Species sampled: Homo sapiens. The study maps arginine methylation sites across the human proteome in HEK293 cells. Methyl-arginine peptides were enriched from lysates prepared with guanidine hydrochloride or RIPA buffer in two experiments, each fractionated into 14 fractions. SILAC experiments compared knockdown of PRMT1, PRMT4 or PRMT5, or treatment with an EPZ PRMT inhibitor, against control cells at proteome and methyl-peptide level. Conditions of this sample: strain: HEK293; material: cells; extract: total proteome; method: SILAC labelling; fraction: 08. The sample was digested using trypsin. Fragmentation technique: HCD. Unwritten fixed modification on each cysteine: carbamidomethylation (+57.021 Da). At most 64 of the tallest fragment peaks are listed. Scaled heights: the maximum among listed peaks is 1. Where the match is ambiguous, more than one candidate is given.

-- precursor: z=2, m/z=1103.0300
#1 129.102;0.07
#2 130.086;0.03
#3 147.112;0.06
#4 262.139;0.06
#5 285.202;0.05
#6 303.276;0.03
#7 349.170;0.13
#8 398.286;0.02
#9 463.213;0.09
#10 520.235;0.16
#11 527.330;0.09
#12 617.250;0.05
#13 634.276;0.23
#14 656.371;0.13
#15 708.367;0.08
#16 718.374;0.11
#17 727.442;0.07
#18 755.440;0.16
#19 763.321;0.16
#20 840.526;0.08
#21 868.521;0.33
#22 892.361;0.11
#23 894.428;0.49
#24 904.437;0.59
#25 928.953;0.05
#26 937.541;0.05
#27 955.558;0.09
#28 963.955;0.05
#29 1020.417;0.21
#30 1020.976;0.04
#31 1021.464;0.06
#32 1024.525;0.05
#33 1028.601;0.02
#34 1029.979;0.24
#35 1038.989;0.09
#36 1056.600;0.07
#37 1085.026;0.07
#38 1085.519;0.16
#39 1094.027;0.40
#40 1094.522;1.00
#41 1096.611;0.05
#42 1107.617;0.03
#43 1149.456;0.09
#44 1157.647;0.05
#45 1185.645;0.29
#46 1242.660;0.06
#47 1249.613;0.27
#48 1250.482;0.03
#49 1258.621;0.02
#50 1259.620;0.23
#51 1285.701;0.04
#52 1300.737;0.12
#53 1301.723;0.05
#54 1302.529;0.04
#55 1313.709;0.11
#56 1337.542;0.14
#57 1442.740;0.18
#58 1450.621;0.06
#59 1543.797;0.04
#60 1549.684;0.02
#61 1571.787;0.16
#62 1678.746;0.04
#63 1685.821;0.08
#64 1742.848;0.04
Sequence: RKLEEVLSTEGAEENGNSDK (0.99)
Molecular formula: C89H149N27O38; Theoretical neutral mass: 2204.0557 Da; Mass error: -4.6 ppm; Bond coverage: 18 of 19; Protein match: Protein phosphatase 1G (PPM1G, O15355); Measured neutral mass: 2204.045 Da; Residues the ladder does not order: R1-K2
Annotated peaks: y1-H2O+ 129.102, y1-NH3+ 130.086, y1+ 147.112, y2+ 262.139, b2+ 285.202, y3+ 349.170, b3+ 398.286, y4+ 463.213, y5+ 520.235, b4+ 527.330, y6-NH3+ 617.250, y6+ 634.276, b5+ 656.371, a6+ 727.442, b6+ 755.440, y7+ 763.321, a7+ 840.526, b7+ 868.521, y8+ 892.361, b17++ 928.953, b8-H2O+ 937.541, b8+ 955.558, b18-NH3++ 963.955, y10+ 1020.417, b19-H2O++ 1020.976, b19-NH3++ 1021.464, a9+ 1028.601, b19++ 1029.979, b9+ 1056.600, parent-H2O++ 1094.027, parent-NH3++ 1094.522, y11+ 1149.456, a10+ 1157.647, b10+ 1185.645, b11+ 1242.660, a12+ 1285.701, b12+ 1313.709, y13+ 1337.542, b13+ 1442.740, y14+ 1450.621, a14+ 1543.797, y15+ 1549.684, b14+ 1571.787, y16+ 1678.746, b15+ 1685.821, b16+ 1742.848